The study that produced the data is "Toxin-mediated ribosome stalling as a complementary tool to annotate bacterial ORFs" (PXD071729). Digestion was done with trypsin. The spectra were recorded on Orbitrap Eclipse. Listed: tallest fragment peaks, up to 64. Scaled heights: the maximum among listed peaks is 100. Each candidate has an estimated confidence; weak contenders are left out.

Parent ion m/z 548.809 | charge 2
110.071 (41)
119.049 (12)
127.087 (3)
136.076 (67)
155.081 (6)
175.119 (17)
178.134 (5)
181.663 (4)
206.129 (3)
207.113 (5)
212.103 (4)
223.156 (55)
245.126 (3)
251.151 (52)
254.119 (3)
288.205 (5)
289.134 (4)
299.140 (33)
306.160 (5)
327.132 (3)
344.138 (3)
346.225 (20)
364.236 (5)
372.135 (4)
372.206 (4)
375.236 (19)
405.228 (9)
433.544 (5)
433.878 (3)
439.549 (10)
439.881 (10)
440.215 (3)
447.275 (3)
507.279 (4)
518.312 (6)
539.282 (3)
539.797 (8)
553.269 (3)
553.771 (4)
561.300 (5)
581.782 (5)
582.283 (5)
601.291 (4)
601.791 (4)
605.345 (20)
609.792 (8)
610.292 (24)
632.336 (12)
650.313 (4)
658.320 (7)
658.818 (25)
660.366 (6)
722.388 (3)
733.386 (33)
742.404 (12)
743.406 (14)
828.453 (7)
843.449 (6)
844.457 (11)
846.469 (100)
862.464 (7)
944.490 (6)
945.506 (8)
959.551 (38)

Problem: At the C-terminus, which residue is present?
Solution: Arginine [R].

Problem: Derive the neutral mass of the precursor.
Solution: Take the m/z, subtract 1.00728, multiply what remains by 2, and you get 1095.603 Da.

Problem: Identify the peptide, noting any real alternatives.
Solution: HLLTAADLSR
Certainty: almost certain, 99%
Lower-ranked matches: none

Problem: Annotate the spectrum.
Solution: y8 at 846.469; a2 at 223.156; b2 at 251.151; H immonium at 110.071; y9 at 959.551; y7 at 733.386; b3-H2O at 346.225; y3 at 375.236; y1 at 175.119; y6 at 632.336; y8-H2O at 828.453; b5-H2O at 518.312; y5 at 561.300; b3 at 364.236; y2-NH3 at 245.126; b7 at 722.388; b4-H2O at 447.275
Likely co-fragmented peptide: YYPGGC(cam)TTHSIVMR [z=3] - y2 at 306.160; b2 at 327.132; y3 at 405.228; y5 at 605.345; y6 at 742.404; y7 at 843.449